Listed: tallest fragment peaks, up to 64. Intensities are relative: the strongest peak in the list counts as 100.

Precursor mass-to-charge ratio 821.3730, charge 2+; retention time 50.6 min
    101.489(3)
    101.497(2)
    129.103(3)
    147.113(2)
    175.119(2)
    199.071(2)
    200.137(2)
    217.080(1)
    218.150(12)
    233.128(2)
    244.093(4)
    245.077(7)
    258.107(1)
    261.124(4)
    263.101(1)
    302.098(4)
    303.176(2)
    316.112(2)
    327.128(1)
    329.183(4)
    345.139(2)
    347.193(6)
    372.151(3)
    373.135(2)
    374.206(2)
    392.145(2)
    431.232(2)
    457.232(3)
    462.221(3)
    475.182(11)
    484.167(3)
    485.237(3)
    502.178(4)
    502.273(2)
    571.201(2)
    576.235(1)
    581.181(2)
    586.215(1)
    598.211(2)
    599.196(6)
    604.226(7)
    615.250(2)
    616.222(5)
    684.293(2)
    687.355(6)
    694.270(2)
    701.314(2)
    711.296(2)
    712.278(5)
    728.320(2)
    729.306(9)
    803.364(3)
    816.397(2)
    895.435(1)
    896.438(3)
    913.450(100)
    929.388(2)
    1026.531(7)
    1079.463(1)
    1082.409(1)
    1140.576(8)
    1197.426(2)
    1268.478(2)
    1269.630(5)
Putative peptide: N[Deamidated]EGAENIPEGQAQQR [confident, 98%]
Molecular formula: C65H104N22O28
Monoisotopic mass: 1640.7390 Da
Mass error: -4.6 ppm
From protein: Y-box-binding protein 1 (YBX1, Q06066)
Species: Gallus gallus
Measured neutral mass: 1640.731 Da
Residues the ladder does not order: N1-E2, G10-Q11
Peak identities: 175.119 is y1, 303.176 is y2, 431.232 is y3, 502.273 is y4, 687.355 is y6, 816.397 is y7, 913.450 is y8, 457.232 is y8 2+, 1026.531 is y9, 1140.576 is y10, 1269.630 is y11, 245.077 is b2, 302.098 is b3, 373.135 is b4, 502.178 is b5, 616.222 is b6, 729.306 is b7, 895.435 is y8-H2O, 484.167 is b5-H2O, 598.211 is b6-H2O, 599.196 is b6-NH3, 711.296 is b7-H2O, 712.278 is b7-NH3, 217.080 is a2, 345.139 is a4, 701.314 is a7, 244.093 is internal EN, 258.107 is internal EGA, 372.151 is internal GAEN

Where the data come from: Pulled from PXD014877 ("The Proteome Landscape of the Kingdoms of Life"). Proteolysis was carried out with trypsin. Tandem mass spectra were obtained on Q Exactive by means of HCD fragmentation.